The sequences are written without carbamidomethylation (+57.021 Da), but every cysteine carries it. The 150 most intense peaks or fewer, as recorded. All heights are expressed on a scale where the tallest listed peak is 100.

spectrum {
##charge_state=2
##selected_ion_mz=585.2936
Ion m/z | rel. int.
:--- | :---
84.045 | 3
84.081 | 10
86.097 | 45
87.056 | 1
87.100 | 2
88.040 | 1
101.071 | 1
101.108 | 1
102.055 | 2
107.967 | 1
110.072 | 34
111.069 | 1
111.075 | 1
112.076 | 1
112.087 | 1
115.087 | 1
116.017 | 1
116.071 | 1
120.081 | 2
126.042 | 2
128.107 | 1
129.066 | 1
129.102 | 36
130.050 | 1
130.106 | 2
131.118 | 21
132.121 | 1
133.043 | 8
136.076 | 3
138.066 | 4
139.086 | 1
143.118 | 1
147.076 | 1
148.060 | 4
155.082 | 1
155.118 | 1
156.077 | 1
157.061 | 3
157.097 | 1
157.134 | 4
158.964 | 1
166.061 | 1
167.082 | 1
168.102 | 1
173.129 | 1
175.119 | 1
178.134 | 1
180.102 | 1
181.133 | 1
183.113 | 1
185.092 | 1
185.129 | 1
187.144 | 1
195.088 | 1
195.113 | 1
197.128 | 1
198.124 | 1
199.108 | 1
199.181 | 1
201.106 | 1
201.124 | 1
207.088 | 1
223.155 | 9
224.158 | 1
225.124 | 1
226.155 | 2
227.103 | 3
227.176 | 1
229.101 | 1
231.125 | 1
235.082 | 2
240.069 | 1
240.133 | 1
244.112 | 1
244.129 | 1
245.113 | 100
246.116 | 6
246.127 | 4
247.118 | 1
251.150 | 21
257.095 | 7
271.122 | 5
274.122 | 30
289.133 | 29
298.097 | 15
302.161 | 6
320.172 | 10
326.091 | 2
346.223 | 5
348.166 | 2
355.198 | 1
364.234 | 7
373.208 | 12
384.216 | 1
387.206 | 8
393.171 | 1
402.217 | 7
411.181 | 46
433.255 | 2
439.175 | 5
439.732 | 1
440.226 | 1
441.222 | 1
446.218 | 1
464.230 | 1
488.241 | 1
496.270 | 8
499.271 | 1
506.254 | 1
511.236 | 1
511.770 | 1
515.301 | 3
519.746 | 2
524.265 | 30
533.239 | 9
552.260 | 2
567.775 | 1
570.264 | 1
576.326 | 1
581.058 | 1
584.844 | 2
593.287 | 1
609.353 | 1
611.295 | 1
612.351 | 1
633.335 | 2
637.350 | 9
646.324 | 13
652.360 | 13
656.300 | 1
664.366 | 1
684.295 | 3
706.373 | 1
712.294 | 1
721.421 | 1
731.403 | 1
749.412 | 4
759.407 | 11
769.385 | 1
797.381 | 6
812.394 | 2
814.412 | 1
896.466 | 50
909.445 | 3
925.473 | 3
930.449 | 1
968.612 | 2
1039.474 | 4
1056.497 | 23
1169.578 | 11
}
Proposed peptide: ICHLLCKPE
Probability correct: 0.99
Calculated monoisotopic mass: 1168.5733 Da
Intensity explained: 75%
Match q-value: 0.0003
Protein: Peptidyl-prolyl cis-trans isomerase FKBP5 (FKBP5, Q13451)
Protein positions: 102-110
Protein's organism: Homo sapiens
Marked peaks: 84.045 -> imm(E-H2O), 84.081 -> imm(K-NH3), 86.097 -> imm(L/I), 87.100 -> imm(L/I) isotope, 101.108 -> imm(K), 102.055 -> imm(E), 110.072 -> imm(H), 111.075 -> imm(H) isotope, 130.050 -> y1-H2O, 133.043 -> imm(C(cam)), 148.060 -> y1, 199.181 -> LL-CO internal, 223.155 -> HL-CO internal, 224.158 -> HL-CO internal isotope, 226.155 -> KP internal, 227.103 -> y2-H2O, 227.176 -> LL internal, 245.113 -> y2, 246.116 -> y2 isotope, 246.127 -> a2, 247.118 -> y2 2nd isotope, 251.150 -> HL internal, 274.122 -> b2, 289.133 -> CK internal, 298.097 -> CH internal, 355.198 -> y3-H2O, 364.234 -> HLL internal, 373.208 -> y3, 387.206 -> LLC internal, 393.171 -> b3-H2O, 402.217 -> LCK internal, 411.181 -> b3, 439.732 -> y7-H2O++, 440.226 -> y7-NH3++, 496.270 -> a4, 499.271 -> LCKP internal, 506.254 -> b4-H2O, 511.770 -> b8++, 515.301 -> LLCK internal, 519.746 -> y8-H2O++, 524.265 -> b4, 533.239 -> y4, 609.353 -> a5, 637.350 -> b5, 646.324 -> y5, 759.407 -> y6, 769.385 -> a6, 797.381 -> b6, 896.466 -> y7, 925.473 -> b7, 1039.474 -> y8-NH3, 1056.497 -> y8, 1169.578 -> prec

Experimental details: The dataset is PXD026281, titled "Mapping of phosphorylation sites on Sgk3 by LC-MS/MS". Organism: Homo sapiens. Recorded for this sample: strain: HEK 293T cells (expression host); material: purified recombinant Sgk3 protein; extract: GluC digest. Enzyme used for proteolysis: Glu-C. The experiment used Q Exactive as its mass spectrometer. Where isotope peaks gave a fragment's charge, it was converted to its singly charged m/z.